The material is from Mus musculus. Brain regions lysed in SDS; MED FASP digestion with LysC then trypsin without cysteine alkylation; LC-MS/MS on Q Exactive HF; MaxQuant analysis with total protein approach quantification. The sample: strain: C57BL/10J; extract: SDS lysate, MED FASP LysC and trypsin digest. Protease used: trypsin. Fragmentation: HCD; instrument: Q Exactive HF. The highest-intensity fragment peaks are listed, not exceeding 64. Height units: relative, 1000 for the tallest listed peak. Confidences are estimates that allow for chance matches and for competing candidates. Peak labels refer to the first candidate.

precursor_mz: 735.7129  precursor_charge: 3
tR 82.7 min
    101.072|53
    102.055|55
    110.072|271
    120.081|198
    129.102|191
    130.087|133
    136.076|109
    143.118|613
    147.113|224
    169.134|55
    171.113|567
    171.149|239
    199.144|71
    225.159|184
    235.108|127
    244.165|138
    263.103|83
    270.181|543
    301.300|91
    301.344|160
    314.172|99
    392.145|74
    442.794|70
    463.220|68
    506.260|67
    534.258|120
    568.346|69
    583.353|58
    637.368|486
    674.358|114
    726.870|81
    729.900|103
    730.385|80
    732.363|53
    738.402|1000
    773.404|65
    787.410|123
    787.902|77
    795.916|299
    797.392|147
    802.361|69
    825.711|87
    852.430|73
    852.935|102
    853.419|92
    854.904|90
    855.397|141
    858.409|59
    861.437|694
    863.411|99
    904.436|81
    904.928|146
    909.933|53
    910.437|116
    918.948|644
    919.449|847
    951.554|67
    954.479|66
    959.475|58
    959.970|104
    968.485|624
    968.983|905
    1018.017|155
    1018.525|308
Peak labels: 147.113 is y1 +K, 442.794 is y7^2, 738.402 is y12^2, 795.916 is y13^2 +N[Deamidated], 861.437 is y14^2 +M, 918.948 is y15^2 +D, 968.485 is y16^2 +V, 1018.017 is y17^2 +V, 171.113 is b2 +GL, 270.181 is b3 +V, 129.102 is y1-H2O, 130.087 is y1-NH3, 787.410 is y13-NH3^2, 852.430 is y14-H2O^2, 910.437 is y15-NH3^2, 959.475 is y16-H2O^2, 959.970 is y16-NH3^2, 143.118 is a2, 171.149 is internal VV-CO, 199.144 is internal VV, 314.172 is internal VVD, 101.072 is imm. Q, 102.055 is imm. E, 120.081 is imm. F, 852.935 is y14-H2O^2 iso1, 919.449 is y15^2 iso1, 968.983 is y16^2 iso1, 1018.525 is y17^2 iso1
Candidates:
  GLVVDMN[Deamidated]GFEEERRLAQLK (prob. 0.90)
Mods: deamidation on N7
Chemical formula: C95H157N27O31S
Calculated mass: 2204.1260 Da
Explained intensity: 70%
Bonds covered: 8 of 18
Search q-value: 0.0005
From protein: Alanine--tRNA ligase, cytoplasmic (Aars1, Q8BGQ7)
Position in protein: 433-451
Species: Mus musculus
Order taken from the database: G1-L2, G8-E12, R13-L18